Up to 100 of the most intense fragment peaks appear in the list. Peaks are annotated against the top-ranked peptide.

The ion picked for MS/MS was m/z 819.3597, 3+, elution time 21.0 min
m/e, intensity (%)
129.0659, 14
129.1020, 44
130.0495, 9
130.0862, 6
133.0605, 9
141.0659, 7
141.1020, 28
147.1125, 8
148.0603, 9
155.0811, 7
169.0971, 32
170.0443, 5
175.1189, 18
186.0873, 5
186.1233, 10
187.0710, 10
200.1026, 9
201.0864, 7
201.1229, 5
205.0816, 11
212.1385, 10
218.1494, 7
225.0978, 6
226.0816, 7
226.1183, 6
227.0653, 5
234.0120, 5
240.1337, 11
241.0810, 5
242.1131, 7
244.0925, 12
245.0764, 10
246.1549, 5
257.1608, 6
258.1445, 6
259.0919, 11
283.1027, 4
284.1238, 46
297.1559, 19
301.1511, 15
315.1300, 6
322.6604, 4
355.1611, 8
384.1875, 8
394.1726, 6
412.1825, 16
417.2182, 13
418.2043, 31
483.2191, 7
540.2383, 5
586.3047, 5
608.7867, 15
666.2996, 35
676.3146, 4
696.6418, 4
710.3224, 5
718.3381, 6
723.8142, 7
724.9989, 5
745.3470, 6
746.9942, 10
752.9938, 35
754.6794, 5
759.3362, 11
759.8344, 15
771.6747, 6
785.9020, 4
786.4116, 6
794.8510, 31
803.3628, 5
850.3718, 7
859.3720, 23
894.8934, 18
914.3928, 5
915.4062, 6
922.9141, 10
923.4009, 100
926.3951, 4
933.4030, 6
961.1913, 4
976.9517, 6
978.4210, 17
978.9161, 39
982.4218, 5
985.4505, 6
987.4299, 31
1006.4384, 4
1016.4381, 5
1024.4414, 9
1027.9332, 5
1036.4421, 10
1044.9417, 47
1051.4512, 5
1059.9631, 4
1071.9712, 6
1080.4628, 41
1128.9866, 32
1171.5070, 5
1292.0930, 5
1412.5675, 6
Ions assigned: 175.1189 = y(1) +R | 417.2182 = y(3) +NQ | 803.3628 = y(7) | 608.7867 = y(10)++ +QRE | 666.2996 = y(11)++ +N(+0.98) | 723.8142 = y(12)++ +D | 759.3362 = y(13)++ +A | 794.8510 = y(14)++ +A | 859.3720 = y(15)++ +E | 894.8934 = y(16)++ +A | 923.4009 = y(17)++ +G | 987.4299 = y(18)++ +Q | 1044.9417 = y(19)++ +D | 1080.4628 = y(20)++ +A | 1128.9866 = y(21)++ +P | 752.9938 = y(21)+++ | 129.0659 = b(2) +AG | 200.1026 = b(3) +A | 297.1559 = b(4) +P | 483.2191 = b(6) +AD | 914.3928 = y(8)-H2O | 978.4210 = y(18)-H2O++ | 978.9161 = y(18)-NH3++ | 850.3718 = b(10)-H2O | 141.1020 = int(AP-CO) | 169.0971 = int(AP) | 186.0873 = int(QG) | 187.0710 = int(AD) | 201.0864 = int(AE) | 226.1183 = int(GAP) | 240.1337 = int(APA) | 241.0810 = int(EE-H2O) | 244.0925 = int(DQ) | 259.0919 = int(EE) | 284.1238 = int(PAD) | 315.1300 = int(ADQ) | 355.1611 = int(APAD) | 412.1825 = int(PADQ) | 540.2383 = int(PADQGA) | 759.8344 = y(13)++ 13C
Candidate sequences:
#1 AGAPADQGAEAADN(+0.98)QREEAADNQR - 0.95
Mods: deamidation on N14
Molecular formula: C95H150N34O43
Error: -0.9 ppm
Share of listed intensity explained: 64%
Cleavages seen: 16 of 23
Order taken from the database: A1-G2, Q15-E17, E18-D21, N22-Q23

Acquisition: Organism(s): Homo sapiens. Sample conditions: clinical group: histologically normal; time: fetal; material: heart; extract: basic reversed-phase peptide fractionation; method: basic reversed-phase fractionation, LTQ Orbitrap Elite; fraction: 20. The proteins underwent trypsin digestion. The technique used to fragment the peptides was HCD.